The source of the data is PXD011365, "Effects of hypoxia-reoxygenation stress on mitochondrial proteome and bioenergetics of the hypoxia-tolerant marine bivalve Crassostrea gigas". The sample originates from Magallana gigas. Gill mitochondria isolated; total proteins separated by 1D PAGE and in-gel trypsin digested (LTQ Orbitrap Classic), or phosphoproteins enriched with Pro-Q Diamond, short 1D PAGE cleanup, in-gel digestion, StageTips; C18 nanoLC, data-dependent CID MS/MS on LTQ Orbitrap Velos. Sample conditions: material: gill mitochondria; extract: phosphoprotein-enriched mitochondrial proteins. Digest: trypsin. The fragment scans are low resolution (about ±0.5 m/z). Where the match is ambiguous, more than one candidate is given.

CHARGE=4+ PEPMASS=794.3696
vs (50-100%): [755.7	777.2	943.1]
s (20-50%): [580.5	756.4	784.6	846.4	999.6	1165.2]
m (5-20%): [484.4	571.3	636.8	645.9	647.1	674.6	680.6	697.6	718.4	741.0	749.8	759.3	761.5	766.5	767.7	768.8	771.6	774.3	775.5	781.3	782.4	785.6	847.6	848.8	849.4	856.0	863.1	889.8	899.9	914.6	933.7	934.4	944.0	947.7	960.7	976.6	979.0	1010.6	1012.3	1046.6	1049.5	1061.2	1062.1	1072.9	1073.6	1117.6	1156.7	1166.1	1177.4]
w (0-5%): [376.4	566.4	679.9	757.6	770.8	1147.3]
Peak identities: y(6) (755.7) | y(12)^2 (697.6) | y(13)^2 (741.0) | y(14)^2 (784.6) | y(15)^2 (848.8) | y(16)^2 (914.6) | y(17)^2 (943.1) | y(18)^2 (999.6) | y(19)^2 (1072.9) | y(21)^2 (1165.2) | y(21)^3 (777.2) | b(5) (571.3) | b(6) (718.4) | b(7) (846.4) | b(10) (1177.4) | b(18)^2 (976.6)
Peptide: C(cam)PEALFQPSFLGMESSGIHETTYNSIMK
Confidence in the match: probable
Alternatives: none in contention
Explained intensity: 50% | Backbone bonds with an ion: 13 of 27 | Observed mass: 3173.449 Da | Residues the ladder does not order: C1-L5, P8-S9, G17-I18, H19-T22, Y23-K28